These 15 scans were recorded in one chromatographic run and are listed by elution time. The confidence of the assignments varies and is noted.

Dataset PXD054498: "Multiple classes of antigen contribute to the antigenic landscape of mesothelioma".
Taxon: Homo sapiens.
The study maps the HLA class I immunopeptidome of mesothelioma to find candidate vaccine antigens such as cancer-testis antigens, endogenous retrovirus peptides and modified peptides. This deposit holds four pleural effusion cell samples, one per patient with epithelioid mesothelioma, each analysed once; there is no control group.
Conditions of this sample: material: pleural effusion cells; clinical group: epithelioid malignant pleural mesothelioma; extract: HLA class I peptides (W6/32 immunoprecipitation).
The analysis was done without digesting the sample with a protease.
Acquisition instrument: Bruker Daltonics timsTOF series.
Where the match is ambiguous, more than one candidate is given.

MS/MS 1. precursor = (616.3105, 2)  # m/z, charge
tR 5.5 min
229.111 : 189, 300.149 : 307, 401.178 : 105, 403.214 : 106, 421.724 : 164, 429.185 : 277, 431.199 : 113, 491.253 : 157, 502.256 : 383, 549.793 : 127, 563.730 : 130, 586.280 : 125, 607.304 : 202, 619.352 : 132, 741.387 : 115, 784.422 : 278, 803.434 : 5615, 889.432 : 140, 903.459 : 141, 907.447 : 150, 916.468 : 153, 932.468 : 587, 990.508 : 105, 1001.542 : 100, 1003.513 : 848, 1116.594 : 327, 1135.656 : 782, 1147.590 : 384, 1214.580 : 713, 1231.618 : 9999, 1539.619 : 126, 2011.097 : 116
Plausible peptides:
#1 DLAEPSKSQTR (prob. 99%)
Intensity explained: 83%
Bond coverage: 6 of 10
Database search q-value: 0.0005
Fragment matches:
- b2, 229.11
- b3, 300.15
- b4, 429.19
- y4, 491.25
- y9(2+), 502.26
- y10-H2O(2+), 549.79
- precursor-H2O(2+), 607.30
- y5, 619.35
- b7, 741.39
- y7, 803.43
- y8, 932.47
- y9, 1003.51
- y10, 1116.59
- precursor, 1231.62

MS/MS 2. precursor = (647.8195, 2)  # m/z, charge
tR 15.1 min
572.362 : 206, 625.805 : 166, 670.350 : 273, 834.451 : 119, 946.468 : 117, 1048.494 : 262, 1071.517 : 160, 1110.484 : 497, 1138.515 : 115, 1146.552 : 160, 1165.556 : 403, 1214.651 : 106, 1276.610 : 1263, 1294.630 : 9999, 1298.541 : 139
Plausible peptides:
#1 ETTEFDQLRR (prob. 90%)
Intensity explained: 79%
Bond coverage: 3 of 9
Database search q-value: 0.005
Fragment matches:
- y4, 572.36
- y5-NH3, 670.35
- y6, 834.45
- y7-NH3, 946.47
- y9, 1165.56
- precursor, 1294.63

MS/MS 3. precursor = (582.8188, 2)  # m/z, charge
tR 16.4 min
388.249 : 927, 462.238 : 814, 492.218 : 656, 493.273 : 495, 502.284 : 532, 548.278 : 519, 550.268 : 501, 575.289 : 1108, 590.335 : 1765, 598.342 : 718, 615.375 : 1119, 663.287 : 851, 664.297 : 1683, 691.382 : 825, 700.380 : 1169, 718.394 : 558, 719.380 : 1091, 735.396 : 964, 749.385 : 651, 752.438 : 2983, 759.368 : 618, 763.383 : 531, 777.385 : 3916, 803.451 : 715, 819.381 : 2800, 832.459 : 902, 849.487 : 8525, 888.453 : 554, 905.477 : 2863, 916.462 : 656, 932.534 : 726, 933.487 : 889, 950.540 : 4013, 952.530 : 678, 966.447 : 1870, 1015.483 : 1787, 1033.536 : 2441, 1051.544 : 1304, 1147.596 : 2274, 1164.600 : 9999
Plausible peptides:
#1 DVTPHNIKQL (prob. 99%)
Intensity explained: 56%
Bond coverage: 8 of 9
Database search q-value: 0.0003
Fragment matches:
- y3, 388.25
- internal PHNI, 462.24
- b5, 550.27
- internal PHNIK, 590.34
- y5-NH3, 598.34
- y5, 615.38
- b6, 664.30
- internal PHNIKQ, 718.39
- y6-NH3, 735.40
- a7, 749.39
- y6, 752.44
- b7-H2O, 759.37
- b7, 777.39
- y7-NH3, 832.46
- y7, 849.49
- b8-NH3, 888.45
- b8, 905.48
- y8-H2O, 932.53
- y8-NH3, 933.49
- y8, 950.54
- b9, 1033.54

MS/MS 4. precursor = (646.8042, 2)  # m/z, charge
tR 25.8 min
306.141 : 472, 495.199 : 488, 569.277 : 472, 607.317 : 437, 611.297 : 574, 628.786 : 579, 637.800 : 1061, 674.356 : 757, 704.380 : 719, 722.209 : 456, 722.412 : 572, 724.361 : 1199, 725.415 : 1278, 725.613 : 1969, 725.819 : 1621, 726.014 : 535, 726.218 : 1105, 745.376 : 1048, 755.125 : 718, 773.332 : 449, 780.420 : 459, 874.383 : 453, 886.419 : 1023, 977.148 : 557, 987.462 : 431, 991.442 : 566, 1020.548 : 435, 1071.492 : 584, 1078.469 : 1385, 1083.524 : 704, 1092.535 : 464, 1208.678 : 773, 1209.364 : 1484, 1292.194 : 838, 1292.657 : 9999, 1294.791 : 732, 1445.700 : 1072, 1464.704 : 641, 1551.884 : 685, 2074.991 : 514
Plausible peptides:
#1 TISHFHYTTW (prob. 90%)
Intensity explained: 12%
Bond coverage: 4 of 9
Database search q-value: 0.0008
Fragment matches:
- y2, 306.14
- precursor-H2O(2+), 637.80
- b7, 886.42
- b8, 987.46
- y7, 991.44
- y8, 1078.47

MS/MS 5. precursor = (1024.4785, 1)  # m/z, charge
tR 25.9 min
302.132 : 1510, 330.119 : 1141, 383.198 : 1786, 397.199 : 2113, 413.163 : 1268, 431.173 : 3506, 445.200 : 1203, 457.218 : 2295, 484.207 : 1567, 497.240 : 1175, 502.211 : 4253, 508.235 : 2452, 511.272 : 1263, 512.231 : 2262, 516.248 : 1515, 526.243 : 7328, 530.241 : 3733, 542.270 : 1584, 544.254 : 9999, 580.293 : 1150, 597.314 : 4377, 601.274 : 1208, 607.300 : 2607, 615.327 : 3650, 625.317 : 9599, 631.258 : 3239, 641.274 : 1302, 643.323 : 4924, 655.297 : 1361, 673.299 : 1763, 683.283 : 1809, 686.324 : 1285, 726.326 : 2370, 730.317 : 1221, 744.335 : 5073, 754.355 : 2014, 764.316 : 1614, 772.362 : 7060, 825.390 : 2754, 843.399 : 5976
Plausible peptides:
#1 EIVDSVEAY (prob. 60%)
#2 ELSDVVEAY (prob. 35%)
Fragment matches (top candidate):
- internal VDS, 302.13
- internal DSVE, 431.17
- b4, 457.22
- b5-H2O, 526.24
- b5, 544.25
- a6, 615.33
- b6-H2O, 625.32
- b6, 643.32
- y6, 683.28
- b7-H2O, 754.36
- b7, 772.36
- b8-H2O, 825.39
- b8, 843.40

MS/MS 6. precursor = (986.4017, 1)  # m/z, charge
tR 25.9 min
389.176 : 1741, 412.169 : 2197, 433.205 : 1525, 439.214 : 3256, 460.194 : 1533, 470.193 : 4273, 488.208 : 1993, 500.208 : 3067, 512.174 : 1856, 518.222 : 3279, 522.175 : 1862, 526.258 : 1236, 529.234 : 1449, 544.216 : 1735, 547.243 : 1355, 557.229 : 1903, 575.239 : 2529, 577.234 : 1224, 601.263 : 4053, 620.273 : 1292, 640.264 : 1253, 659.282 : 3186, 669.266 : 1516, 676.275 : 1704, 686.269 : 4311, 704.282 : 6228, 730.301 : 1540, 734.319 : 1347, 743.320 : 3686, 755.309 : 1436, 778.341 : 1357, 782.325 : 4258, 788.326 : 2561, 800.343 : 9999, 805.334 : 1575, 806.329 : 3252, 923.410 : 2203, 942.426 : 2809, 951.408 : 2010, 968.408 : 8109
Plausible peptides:
#1 GEGPFSETY (prob. 99%)
Intensity explained: 50%
Bond coverage: 6 of 8
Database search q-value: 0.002
Fragment matches:
- internal GPFS, 389.18
- y3, 412.17
- b5-H2O, 470.19
- b5, 488.21
- a6, 547.24
- b6-H2O, 557.23
- b6, 575.24
- b7-H2O, 686.27
- b7, 704.28
- y6, 743.32
- y7-H2O, 782.33
- y7, 800.34
- b8, 805.33
- precursor-H2O, 968.41

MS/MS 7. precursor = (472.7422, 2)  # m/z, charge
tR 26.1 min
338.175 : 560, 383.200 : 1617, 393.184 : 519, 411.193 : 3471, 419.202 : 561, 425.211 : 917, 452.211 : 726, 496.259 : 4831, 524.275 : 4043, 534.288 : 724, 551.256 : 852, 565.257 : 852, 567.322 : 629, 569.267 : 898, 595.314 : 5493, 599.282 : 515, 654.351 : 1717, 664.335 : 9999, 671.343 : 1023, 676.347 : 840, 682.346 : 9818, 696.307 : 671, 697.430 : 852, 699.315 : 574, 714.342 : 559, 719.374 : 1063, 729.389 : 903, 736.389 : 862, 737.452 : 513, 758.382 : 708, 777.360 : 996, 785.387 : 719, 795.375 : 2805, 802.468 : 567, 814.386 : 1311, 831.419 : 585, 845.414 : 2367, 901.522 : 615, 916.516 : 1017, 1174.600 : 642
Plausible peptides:
#1 VSSHIASML (prob. 99%)
Intensity explained: 67%
Bond coverage: 7 of 8
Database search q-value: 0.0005
Fragment matches:
- internal SHI, 338.18
- a4, 383.20
- b4-H2O, 393.18
- b4, 411.19
- internal SSHI, 425.21
- b5, 524.28
- y5, 534.29
- a6, 567.32
- b6, 595.31
- a7, 654.35
- b7-H2O, 664.34
- y6, 671.34
- b7, 682.35
- y7, 758.38
- b8-H2O, 795.38
- y8, 845.41

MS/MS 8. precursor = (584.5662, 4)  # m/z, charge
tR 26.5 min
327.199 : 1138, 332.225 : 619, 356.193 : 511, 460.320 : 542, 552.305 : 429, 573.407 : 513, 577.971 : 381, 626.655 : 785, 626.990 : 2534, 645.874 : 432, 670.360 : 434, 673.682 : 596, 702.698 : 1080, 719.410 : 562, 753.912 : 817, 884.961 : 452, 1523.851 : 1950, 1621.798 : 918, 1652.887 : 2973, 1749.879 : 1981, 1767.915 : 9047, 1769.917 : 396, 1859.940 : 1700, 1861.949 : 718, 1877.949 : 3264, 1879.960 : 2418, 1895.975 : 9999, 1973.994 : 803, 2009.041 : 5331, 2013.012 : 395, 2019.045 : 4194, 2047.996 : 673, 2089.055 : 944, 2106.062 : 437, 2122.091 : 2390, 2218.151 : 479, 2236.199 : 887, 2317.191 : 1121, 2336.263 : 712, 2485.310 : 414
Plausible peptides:
#1 VLNLQDESFTRGSDSLIKGKK (prob. 90%)
Intensity explained: 62%
Bond coverage: 9 of 20
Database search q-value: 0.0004
Fragment matches:
- b3, 327.20
- y3, 332.23
- internal NLQ, 356.19
- y4, 460.32
- y5, 573.41
- y18(3+), 670.36
- y14-NH3(2+), 753.91
- y14, 1523.85
- y15, 1652.89
- y16-H2O, 1749.88
- y16, 1767.92
- y17-H2O, 1877.95
- y17, 1895.98
- y18, 2009.04
- y19-NH3, 2106.06
- y20-H2O, 2218.15
- y20, 2236.20

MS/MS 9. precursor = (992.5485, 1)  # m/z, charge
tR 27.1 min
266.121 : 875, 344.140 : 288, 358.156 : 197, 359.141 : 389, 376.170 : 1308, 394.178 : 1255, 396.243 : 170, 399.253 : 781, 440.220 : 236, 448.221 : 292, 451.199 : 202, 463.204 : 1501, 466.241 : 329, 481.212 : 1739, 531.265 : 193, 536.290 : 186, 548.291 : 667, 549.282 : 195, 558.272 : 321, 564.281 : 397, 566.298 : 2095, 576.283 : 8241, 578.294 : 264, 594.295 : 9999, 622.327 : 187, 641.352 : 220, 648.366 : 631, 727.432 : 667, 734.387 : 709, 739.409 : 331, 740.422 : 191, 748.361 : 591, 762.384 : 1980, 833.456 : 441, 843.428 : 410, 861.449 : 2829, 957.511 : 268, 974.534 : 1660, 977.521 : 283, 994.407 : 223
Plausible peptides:
#1 HQQSIPAVL (prob. 99%)
Intensity explained: 80%
Bond coverage: 6 of 8
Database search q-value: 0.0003
Fragment matches:
- b2, 266.12
- b3, 394.18
- y4, 399.25
- b4-H2O, 463.20
- b4, 481.21
- a5, 566.30
- b5-H2O, 576.28
- b5, 594.30
- y7, 727.43
- a7, 734.39
- b7, 762.38
- a8, 833.46
- b8-H2O, 843.43
- b8, 861.45
- precursor-H2O, 974.53

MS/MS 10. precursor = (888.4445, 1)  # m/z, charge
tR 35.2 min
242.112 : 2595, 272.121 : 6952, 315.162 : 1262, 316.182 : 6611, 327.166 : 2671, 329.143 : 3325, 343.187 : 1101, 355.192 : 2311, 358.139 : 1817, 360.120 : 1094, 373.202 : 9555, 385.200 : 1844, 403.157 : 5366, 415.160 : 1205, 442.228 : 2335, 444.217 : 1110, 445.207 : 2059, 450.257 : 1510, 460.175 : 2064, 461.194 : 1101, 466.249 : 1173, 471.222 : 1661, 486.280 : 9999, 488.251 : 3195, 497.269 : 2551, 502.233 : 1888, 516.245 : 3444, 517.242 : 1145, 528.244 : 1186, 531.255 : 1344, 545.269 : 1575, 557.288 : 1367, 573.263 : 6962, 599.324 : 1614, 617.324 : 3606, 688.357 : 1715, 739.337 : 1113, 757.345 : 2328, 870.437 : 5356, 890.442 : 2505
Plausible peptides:
#1 AEAMLGPSL (prob. 99%)
Intensity explained: 68%
Bond coverage: 6 of 8
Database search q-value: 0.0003
Fragment matches:
- internal GPS, 242.11
- b3, 272.12
- y3, 316.18
- y4-H2O, 355.19
- y4, 373.20
- b4, 403.16
- internal EAML, 445.21
- y5, 486.28
- a5, 488.25
- b5, 516.25
- b5 M+1, 517.24
- a6, 545.27
- b6, 573.26
- y6-H2O, 599.32
- y6, 617.32
- y7, 688.36
- b8-H2O, 739.34
- b8, 757.35
- precursor-H2O, 870.44

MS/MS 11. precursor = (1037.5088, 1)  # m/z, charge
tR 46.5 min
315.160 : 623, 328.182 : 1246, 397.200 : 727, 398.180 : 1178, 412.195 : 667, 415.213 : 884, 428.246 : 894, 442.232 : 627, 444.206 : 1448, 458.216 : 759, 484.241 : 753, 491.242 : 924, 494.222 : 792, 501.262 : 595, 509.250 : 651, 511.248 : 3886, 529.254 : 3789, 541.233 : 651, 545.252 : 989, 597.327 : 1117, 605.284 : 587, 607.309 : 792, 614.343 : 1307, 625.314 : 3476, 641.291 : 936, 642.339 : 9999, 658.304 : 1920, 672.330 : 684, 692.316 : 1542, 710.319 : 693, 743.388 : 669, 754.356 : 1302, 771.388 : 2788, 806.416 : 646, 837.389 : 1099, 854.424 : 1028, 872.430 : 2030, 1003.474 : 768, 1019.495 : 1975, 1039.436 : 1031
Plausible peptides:
#1 DVISNIETF (prob. 99%)
Intensity explained: 75%
Bond coverage: 6 of 8
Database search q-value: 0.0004
Fragment matches:
- internal ISN, 315.16
- b3, 328.18
- b4-H2O, 397.20
- b4, 415.21
- internal ISNI, 428.25
- internal SNIE, 444.21
- internal NIET, 458.22
- y4-H2O, 491.24
- a5, 501.26
- y4, 509.25
- b5-H2O, 511.25
- b5, 529.25
- y5-H2O, 605.28
- a6, 614.34
- b6-NH3, 625.31
- b6, 642.34
- y6-H2O, 692.32
- y6, 710.32
- a7, 743.39
- b7-NH3, 754.36
- b7, 771.39
- b8-H2O, 854.42
- b8, 872.43
- precursor-H2O, 1019.50

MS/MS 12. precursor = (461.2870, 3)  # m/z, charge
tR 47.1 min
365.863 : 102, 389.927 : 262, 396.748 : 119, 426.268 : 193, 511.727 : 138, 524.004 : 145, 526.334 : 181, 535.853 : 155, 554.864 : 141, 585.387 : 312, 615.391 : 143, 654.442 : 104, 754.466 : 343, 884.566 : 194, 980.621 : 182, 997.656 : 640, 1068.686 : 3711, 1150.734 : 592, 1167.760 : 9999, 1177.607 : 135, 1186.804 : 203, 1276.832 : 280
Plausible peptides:
#1 DVVALIRKAIQR (prob. 90%)
Intensity explained: 89%
Bond coverage: 5 of 11
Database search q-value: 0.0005
Fragment matches:
- y10(3+), 389.93
- y9-NH3(2+), 526.33
- y5, 615.39
- y6-NH3, 754.47
- y7, 884.57
- y8-NH3, 980.62
- y8, 997.66
- y9, 1068.69
- y10-NH3, 1150.73
- y10, 1167.76

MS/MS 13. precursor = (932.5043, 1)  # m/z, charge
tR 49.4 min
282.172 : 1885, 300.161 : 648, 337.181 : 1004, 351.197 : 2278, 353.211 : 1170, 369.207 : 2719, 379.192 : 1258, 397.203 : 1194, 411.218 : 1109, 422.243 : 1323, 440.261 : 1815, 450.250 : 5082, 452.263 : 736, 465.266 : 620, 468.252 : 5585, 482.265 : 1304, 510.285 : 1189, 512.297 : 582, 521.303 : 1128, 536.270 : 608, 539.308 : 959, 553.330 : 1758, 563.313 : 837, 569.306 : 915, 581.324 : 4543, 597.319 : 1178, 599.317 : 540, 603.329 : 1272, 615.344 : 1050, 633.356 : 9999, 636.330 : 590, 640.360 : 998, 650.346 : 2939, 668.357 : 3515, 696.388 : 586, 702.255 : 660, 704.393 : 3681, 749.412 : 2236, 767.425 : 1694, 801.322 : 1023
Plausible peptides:
#1 EVAPALSVF (prob. 99%)
Intensity explained: 54%
Bond coverage: 7 of 8
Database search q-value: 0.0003
Fragment matches:
- internal APAL, 353.21
- a4, 369.21
- b4-H2O, 379.19
- b4, 397.20
- y4, 465.27
- a6, 553.33
- b6-H2O, 563.31
- b6, 581.32
- y6-H2O, 615.34
- y6, 633.36
- a7, 640.36
- b7-H2O, 650.35
- b7, 668.36
- y7, 704.39
- b8-H2O, 749.41
- b8, 767.43

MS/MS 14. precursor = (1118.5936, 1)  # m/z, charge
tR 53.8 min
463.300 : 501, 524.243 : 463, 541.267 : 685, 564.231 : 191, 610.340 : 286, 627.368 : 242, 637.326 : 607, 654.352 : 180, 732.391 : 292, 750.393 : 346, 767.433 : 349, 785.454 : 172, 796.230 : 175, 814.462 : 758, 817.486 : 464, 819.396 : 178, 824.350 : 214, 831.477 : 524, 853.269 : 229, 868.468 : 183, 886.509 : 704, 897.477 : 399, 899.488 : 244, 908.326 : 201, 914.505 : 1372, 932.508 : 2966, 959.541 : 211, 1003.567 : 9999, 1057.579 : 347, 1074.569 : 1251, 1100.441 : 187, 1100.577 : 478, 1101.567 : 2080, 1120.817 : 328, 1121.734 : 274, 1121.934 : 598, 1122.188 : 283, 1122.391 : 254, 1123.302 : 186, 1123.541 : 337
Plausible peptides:
#1 DTAPRILFW (prob. 99%)
Intensity explained: 63%
Bond coverage: 6 of 8
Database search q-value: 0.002
Fragment matches:
- b5-NH3, 524.24
- b5, 541.27
- b6-NH3, 637.33
- b6, 654.35
- b7, 767.43
- y6-NH3, 814.46
- y6, 831.48
- a8, 886.51
- b8-NH3, 897.48
- b8, 914.51
- y8, 1003.57
- precursor-H2O, 1100.58
- precursor-NH3, 1101.57

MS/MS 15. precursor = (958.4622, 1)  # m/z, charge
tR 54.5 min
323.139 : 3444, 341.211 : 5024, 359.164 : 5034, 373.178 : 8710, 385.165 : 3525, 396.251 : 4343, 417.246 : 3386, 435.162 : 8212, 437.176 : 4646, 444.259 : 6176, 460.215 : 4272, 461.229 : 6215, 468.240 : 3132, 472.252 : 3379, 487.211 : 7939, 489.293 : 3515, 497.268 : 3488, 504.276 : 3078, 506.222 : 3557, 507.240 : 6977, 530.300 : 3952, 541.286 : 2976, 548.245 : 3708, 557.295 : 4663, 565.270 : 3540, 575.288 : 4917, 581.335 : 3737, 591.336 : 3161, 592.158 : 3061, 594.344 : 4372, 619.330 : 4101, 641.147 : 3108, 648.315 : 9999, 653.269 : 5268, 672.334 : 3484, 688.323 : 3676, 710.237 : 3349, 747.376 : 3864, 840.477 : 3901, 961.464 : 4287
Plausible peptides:
#1 GVIAMFSSF (prob. 90%)
Intensity explained: 18%
Bond coverage: 3 of 8
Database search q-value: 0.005
Fragment matches:
- b4, 341.21
- a5, 444.26
- b5, 472.25
- y4, 487.21
- a6, 591.34
- b6, 619.33
- b7-H2O, 688.32